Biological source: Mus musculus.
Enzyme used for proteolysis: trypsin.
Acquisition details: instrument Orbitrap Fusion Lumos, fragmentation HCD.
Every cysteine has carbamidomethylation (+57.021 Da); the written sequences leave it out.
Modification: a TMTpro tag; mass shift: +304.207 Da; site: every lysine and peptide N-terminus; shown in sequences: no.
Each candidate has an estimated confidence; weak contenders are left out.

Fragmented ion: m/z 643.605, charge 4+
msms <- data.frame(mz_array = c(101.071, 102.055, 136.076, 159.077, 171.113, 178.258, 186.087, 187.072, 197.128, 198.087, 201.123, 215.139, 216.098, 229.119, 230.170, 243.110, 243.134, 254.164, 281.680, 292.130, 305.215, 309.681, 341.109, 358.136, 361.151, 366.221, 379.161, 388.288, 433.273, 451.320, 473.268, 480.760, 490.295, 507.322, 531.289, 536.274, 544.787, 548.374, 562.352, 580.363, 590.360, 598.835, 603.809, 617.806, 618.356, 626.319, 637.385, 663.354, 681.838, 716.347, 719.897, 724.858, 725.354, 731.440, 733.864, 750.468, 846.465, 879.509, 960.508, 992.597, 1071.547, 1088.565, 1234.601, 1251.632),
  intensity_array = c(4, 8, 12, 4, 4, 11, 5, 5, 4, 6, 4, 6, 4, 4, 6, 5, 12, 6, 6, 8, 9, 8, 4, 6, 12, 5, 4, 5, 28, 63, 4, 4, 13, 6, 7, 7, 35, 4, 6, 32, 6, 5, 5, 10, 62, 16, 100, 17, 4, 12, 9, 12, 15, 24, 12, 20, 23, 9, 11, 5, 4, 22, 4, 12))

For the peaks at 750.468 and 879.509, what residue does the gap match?
The spacing of 129.041 matches glutamate (E), whose residue mass is 129.043.

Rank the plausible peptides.
QGQIDNQYQSLLELGEK
Certainty: confident, 99%

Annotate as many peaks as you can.
451.320  y1
580.363  y2
637.385  y3
750.468  y4
879.509  y5
992.597  y6
433.273  b1
490.295  b2
618.356  b3
731.440  b4
846.465  b5
960.508  b6
1088.565  b7
1251.632  b8
562.352  y2-H2O
281.680  y2-H2O++
473.268  b2-NH3
1071.547  b7-NH3
1234.601  b8-NH3
590.360  a3
159.077  internal GE-CO
171.113  internal LG
186.087  internal GQ
187.072  internal GE
198.087  internal QS-H2O
201.123  internal SL
215.139  internal LE-CO
216.098  internal QS
229.119  internal ID
243.110  internal NQ
243.134  internal LE
292.130  internal QY
358.136  internal DNQ
361.151  internal YQS-H2O
379.161  internal YQS
101.071  immonium Q
102.055  immonium E
136.076  immonium Y
305.215  intact tag

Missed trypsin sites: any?
Count: 0.

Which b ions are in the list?
b1, b2, b3, b4, b5, b6, b7 and b8.

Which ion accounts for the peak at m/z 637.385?
For m/z 637.385, the assignment is y3: the last 3 residues (GEK), charge 1+.

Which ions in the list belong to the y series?
y1, y2, y3, y4, y5 and y6.